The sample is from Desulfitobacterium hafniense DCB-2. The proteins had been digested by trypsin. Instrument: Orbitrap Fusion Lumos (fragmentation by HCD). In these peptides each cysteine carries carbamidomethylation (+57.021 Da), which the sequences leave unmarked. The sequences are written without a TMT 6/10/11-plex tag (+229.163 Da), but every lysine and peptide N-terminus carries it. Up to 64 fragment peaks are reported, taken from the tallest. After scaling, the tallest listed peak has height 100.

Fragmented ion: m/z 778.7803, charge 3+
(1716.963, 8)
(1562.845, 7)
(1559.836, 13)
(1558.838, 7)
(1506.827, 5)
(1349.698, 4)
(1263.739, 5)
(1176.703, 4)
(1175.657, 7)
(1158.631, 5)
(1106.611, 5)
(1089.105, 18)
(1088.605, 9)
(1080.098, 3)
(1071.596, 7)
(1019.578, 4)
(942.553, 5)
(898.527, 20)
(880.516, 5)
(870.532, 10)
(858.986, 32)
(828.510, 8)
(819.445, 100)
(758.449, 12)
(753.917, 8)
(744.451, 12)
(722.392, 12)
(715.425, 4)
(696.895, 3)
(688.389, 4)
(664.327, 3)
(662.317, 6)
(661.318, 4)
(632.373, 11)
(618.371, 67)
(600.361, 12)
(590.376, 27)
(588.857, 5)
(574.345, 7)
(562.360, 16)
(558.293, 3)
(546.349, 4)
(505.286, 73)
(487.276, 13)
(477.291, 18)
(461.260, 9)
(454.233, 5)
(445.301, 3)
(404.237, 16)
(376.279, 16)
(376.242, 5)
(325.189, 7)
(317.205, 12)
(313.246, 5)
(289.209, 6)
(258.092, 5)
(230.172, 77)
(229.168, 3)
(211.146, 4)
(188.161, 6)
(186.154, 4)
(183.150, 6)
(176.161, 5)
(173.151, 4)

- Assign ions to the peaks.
  376.279 -> y1 +K, 562.360 -> y2 +W, 722.392 -> y3 +C, 819.445 -> y4 +P, 1176.703 -> y5 +K, 588.857 -> y5++, 1263.739 -> y6 +S, 632.373 -> y6++, 696.895 -> y7++ +E, 1506.827 -> y8 +N, 753.917 -> y8++, 1716.963 -> y10 +PI, 858.986 -> y10++, 317.205 -> b1 +S, 404.237 -> b2 +S, 505.286 -> b3 +T, 618.371 -> b4 +I, 715.425 -> b5 +P, 828.510 -> b6 +I, 942.553 -> b7 +N, 1071.596 -> b8 +E, 1158.631 -> b9 +S, 758.449 -> b10++ +K, 487.276 -> b3-H2O, 600.361 -> b4-H2O, 289.209 -> a1, 376.242 -> a2, 477.291 -> a3, 590.376 -> a4, 183.150 -> internal IP-CO, 211.146 -> internal IP, 258.092 -> internal PC, 325.189 -> internal PIN, 445.301 -> internal SK, 454.233 -> internal PINE, 574.345 -> internal ESK, 688.389 -> internal NESK, 898.527 -> internal PINESK, 230.172 -> tag ion

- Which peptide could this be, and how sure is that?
  SSTIPINESKPCWK
Certainty: 99%
Competing matches: none

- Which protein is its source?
  Transcriptional regulator, MerR family (Dhaf_4233, B8FUH0), residues 92 to 105.

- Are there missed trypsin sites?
  No, none.

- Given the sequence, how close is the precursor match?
  Error +7.2 ppm vs. calculated m/z 778.7747.

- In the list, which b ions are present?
  b1, b2, b3, b4, b5, b6, b7, b8, b9 and b10.